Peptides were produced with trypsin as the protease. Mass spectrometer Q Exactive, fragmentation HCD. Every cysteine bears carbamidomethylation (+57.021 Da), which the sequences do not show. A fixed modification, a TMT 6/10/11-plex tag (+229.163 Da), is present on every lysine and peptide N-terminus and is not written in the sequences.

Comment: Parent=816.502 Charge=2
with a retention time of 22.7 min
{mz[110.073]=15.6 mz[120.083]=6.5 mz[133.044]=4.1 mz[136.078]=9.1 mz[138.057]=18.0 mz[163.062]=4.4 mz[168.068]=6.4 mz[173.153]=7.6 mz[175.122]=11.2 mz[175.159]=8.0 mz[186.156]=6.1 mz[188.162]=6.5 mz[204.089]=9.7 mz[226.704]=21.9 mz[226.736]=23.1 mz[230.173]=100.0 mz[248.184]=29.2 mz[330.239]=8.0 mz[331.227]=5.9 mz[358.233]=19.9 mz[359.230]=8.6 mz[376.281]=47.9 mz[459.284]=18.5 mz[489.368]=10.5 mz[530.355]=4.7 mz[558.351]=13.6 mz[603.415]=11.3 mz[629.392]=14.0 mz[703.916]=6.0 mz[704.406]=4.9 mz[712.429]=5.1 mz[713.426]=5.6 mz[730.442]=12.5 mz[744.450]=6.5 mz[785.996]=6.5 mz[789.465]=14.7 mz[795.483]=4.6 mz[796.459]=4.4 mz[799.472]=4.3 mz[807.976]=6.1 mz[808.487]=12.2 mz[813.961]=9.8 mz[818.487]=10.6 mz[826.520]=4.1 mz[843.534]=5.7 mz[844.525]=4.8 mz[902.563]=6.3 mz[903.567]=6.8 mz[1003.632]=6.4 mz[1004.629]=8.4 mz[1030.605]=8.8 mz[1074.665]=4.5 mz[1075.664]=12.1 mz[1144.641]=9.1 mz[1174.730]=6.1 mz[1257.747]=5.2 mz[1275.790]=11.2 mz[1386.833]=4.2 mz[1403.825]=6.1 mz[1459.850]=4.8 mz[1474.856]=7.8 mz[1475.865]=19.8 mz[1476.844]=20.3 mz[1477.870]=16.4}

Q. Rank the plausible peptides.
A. QTVATLGENIK (prob. 0.99)

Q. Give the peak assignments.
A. 376.281 is y1 +K; 489.368 is y2 +I; 603.415 is y3 +N; 789.465 is y5 +GE; 902.563 is y6 +L; 1003.632 is y7 +T; 1074.665 is y8 +A; 358.233 is b1 +Q; 459.284 is b2 +T; 558.351 is b3 +V; 629.392 is b4 +A; 730.442 is b5 +T; 843.534 is b6 +L; 1257.747 is y10-NH3; 712.429 is b5-H2O; 713.426 is b5-NH3; 826.520 is b6-NH3; 330.239 is a1; 530.355 is a3; 807.976 is p-NH3^2; 230.173 is intact tag; 359.230 is b1+i; 844.525 is b6+i; 903.567 is y6+i

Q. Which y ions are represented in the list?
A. y1, y2, y3, y5, y6, y7 and y8.

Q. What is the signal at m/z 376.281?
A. The peak at m/z 376.281 comes from y1, that is, the last residue (K), charge 1+.

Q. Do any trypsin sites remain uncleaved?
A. Count: 0.